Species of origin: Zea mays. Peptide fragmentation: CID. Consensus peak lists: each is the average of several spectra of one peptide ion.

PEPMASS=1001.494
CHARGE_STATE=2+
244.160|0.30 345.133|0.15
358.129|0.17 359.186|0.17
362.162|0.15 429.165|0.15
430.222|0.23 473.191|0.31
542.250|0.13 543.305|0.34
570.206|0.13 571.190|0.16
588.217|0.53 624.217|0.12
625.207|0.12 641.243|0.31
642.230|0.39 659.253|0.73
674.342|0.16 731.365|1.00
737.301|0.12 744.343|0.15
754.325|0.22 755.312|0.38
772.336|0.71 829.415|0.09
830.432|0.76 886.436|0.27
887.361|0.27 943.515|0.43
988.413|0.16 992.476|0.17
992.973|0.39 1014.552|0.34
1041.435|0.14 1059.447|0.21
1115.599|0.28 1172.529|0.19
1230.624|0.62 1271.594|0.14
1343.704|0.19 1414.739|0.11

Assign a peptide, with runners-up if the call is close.
TENQDAIDTAIVGMLADPK
Probability correct: 0.99

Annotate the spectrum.
731.365 y7, 830.432 y8, 659.253 b6, 772.336 b7, 1230.624 y12, 588.217 b5, 943.515 y9, 642.230 b6-NH3, 992.973 p-NH3 2+, 755.312 b7-NH3, 543.305 y5, 1014.552 y10, 473.191 b4, 641.243 b6-H2O, 244.160 y2, 1115.599 y11, 886.436 y17 2+, 887.361 b8, 430.222 y4, 754.325 b7-H2O, 1059.447 b10, 1343.704 y13, 1172.529 b11, 359.186 y3, 992.476 p-H2O 2+, 358.129 NQD internal, 674.342 y6, 988.413 b9, 571.190 b5-NH3, 429.165 NQDA internal, 345.133 b3, 744.343 a7, 1271.594 b12, 1041.435 b10-H2O, 570.206 b5-H2O, 1414.739 y14, 829.415 y16 2+

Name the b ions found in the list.
b3, b4, b5, b6, b7, b8, b9, b10, b11 and b12.

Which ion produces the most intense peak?
The peak at m/z 731.365 comes from y7, that is, the last 7 residues (GMLADPK), charge 1+.